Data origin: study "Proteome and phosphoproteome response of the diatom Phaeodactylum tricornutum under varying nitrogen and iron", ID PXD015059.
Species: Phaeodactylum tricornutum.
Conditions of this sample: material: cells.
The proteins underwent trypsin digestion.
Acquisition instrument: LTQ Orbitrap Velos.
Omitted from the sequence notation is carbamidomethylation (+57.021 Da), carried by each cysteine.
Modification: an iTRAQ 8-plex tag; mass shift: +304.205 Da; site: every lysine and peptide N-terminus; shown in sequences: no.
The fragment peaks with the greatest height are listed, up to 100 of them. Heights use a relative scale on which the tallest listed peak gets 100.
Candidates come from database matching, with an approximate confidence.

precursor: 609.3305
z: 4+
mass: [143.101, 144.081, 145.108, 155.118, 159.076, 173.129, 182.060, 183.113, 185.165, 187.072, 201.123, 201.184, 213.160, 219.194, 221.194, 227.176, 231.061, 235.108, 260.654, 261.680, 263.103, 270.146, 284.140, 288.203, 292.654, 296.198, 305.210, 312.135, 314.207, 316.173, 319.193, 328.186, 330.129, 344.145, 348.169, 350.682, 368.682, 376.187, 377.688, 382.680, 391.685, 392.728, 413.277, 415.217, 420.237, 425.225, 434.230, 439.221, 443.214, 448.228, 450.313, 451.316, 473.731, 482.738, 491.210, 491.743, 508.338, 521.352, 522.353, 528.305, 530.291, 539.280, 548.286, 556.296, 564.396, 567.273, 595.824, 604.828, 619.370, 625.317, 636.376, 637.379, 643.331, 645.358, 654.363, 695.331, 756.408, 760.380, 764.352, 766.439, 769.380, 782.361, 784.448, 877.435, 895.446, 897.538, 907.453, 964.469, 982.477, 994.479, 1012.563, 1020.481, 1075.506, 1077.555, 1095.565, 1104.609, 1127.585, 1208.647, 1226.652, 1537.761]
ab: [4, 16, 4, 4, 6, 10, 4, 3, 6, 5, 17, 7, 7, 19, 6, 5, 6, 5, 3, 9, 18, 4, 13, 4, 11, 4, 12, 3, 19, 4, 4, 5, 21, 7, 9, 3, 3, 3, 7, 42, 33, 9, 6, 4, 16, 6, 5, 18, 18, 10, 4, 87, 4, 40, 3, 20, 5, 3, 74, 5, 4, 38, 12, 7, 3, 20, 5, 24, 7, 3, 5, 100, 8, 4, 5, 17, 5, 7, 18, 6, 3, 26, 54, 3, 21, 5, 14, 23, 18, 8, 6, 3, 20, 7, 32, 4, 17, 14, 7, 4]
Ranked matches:
1. DM(+15.99)QSISLLVDDLFDAK - 0.99
Mods: oxidation on M2; Formula: C93[13C]14H176N24[15N]2O35S; Mass error: +0.3 ppm; Cleavages seen: 15 of 15; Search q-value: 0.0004; Source protein: VWFA domain-containing protein (PHATRDRAFT_54892, B7G6X2); Organism: Phaeodactylum tricornutum; Order not fixed by the main ion series: none
Fragment matches: 159.08 = int DA-CO, 173.13 = int SI-CO, 183.11 = int SI-H2O, 185.17 = int LV-CO, 187.07 = int DA, 201.12 = int SI, 213.16 = int LV, 227.18 = int LL, 231.06 = int DD, 235.11 = int FD-CO, 261.68 = y2++, 263.10 = int FD, 296.20 = int ISL-H2O, 305.21 = tag ion, 314.21 = int ISL, 319.19 = y3++, 328.19 = int LVD, 330.13 = int VDD, 344.15 = int DDL, 376.19 = int DLF, 392.73 = y4++, 413.28 = int SLLV, 420.24 = b1, 443.21 = int LVDD, 451.32 = y1, 491.21 = int DDLF, 522.35 = y2, 539.28 = a2, 567.27 = b2, 604.83 = prec-H2O++++, 619.37 = y3-H2O, 637.38 = y3, 695.33 = b3, 764.35 = b4-H2O, 766.44 = y4-H2O, 782.36 = b4, 784.45 = y4, 877.44 = b5-H2O, 895.45 = b5, 897.54 = y5, 964.47 = b6-H2O, 982.48 = b6, 1012.56 = y6, 1077.56 = b7-H2O, 1095.57 = b7, 1127.59 = y7, 1208.65 = b8, 1226.65 = y8, 1537.76 = b11